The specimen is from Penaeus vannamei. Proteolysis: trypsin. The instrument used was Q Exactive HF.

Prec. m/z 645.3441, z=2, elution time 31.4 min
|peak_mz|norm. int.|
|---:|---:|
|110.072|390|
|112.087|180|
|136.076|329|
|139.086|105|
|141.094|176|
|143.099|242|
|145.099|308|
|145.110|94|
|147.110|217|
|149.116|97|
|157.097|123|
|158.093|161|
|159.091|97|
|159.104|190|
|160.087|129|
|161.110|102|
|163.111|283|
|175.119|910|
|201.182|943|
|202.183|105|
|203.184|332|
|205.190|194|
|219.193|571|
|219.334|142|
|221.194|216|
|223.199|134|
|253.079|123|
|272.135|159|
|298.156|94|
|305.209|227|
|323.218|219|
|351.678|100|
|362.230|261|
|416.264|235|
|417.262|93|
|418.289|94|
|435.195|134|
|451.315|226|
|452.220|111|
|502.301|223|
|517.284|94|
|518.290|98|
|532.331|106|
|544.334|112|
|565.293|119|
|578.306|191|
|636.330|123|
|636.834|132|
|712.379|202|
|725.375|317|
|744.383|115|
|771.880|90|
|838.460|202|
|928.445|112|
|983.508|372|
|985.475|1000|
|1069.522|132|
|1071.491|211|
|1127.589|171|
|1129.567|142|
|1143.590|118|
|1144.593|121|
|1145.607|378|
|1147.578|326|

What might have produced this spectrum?
(+304.21)-GSEFIYNR
Estimated probability: 0.95
Also possible: none close

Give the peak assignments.
175.119,y1
983.508,b6-H2O
136.076,Imm-Y
725.375,b4
362.230,b1
305.209,whole tag
712.379,y5
838.460,b5
578.306,b3
112.087,Imm-R-NH3
158.093,y1-NH3
272.135,y2-NH3
435.195,y3-NH3
636.834,prec-NH3(2+)
636.330,prec-H2O(2+)
928.445,y7
452.220,y3